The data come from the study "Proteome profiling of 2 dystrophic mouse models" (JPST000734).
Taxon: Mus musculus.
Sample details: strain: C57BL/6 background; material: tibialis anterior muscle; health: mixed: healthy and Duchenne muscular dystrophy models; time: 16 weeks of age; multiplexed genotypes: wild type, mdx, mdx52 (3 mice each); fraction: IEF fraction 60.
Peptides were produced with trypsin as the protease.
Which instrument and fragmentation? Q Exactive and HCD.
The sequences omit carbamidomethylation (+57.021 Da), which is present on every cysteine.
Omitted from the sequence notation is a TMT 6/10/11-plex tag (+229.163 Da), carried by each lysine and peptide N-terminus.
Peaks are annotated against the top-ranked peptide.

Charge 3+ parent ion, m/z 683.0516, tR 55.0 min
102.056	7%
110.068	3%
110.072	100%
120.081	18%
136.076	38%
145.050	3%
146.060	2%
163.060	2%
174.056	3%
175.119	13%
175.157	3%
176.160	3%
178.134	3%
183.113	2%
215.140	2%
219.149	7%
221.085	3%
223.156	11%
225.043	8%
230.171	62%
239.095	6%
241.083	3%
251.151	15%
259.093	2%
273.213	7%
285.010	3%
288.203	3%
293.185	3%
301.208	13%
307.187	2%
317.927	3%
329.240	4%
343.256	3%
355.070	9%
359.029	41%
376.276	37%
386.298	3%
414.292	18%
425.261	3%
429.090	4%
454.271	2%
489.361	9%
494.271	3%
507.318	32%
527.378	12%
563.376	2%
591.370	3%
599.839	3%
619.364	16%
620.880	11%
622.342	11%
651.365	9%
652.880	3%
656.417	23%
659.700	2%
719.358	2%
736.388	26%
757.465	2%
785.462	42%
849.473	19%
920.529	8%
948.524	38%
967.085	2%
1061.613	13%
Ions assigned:
102.056: E immonium
110.072: H immonium
136.076: Y immonium
223.156: internal LH-CO
230.171: tag ion
241.083: internal EE-H2O
251.151: internal LH
259.093: internal EE
273.213: a1
301.208: b1
376.276: y1
386.298: a2
414.292: b2
507.318: y2
527.378: b3
599.839: b8 2+
622.342: y3
656.417: b4
719.358: y4-NH3
736.388: y4
757.465: a5
785.462: b5
849.473: y5
920.529: a6
948.524: b6
1061.613: b7
First choice: AIIEEYLHLNDMK (confidence 99%)
Modified residues: only the fixed ones
Monoisotopic mass: 2046.1225 Da
Error: +5.1 ppm
Cleavages seen: 12 of 12
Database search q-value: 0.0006
Precursor neutral mass: 2046.133 Da
Residues the ladder does not order: none